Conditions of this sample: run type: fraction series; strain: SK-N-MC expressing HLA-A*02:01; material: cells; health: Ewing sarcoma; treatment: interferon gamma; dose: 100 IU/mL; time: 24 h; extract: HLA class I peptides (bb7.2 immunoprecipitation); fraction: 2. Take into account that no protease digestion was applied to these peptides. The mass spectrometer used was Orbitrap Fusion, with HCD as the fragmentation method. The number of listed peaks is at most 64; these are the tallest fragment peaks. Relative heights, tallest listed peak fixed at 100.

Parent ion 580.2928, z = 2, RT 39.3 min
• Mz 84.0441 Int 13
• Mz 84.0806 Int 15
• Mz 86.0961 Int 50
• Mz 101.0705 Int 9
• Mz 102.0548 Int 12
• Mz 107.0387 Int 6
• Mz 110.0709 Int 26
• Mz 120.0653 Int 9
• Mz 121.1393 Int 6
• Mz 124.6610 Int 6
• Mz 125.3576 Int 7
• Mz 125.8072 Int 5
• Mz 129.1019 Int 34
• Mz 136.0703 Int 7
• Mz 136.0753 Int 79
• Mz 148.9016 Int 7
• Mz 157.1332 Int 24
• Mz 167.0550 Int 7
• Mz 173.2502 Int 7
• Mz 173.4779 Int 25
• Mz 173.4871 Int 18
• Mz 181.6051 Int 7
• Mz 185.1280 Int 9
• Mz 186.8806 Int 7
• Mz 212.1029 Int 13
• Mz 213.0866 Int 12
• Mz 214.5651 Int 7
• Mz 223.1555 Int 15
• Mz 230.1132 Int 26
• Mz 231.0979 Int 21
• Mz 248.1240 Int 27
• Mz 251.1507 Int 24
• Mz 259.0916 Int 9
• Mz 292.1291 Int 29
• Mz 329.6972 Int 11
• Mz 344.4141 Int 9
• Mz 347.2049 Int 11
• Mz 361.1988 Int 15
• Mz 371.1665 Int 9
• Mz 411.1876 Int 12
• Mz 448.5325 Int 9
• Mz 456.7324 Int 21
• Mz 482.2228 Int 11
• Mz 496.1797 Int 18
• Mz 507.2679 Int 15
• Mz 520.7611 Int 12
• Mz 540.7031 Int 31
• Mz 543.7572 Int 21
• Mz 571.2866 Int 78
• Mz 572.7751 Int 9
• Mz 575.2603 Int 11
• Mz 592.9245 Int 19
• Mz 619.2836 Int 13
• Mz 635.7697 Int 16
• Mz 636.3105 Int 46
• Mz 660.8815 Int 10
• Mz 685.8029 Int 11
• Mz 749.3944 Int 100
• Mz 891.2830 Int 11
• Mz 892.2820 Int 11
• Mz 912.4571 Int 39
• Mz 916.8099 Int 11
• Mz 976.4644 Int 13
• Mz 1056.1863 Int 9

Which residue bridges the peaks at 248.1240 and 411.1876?
The residue mass of tyrosine (Y) is 163.0633, which matches the gap of 163.0636.

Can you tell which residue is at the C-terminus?
Threonine [T].

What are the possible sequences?
HLQQEIYQT
Certainty: secure

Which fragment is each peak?
E-H2O immonium 84.0441, L/I immonium 86.0961, Q immonium 101.0705, y1-H2O 102.0548, H immonium 110.0709, y1 120.0653, Y immonium 136.0753, a2 223.1555, y2-H2O 230.1132, y2-NH3 231.0979, y2 248.1240, b2 251.1507, internal YQ 292.1291, b3-H2O 361.1988, y3 411.1876, b7 2+ 456.7324, b4 507.2679, b8 2+ 520.7611, precursor-H2O 2+ 571.2866, b5-NH3 619.2836, b5 636.3105, b6 749.3944, b7 912.4571

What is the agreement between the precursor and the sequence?
With a calculated m/z of 580.2907, the error comes to +3.5 ppm.

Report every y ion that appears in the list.
y1, y2 and y3.

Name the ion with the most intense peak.
The peak at m/z 749.3944 belongs to b6, i.e. the first 6 residues (HLQQEI), charge 1+.

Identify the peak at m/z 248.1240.
Ion: y2. m/z: 248.1240. Corresponds to the last 2 residues (QT), charge 1+.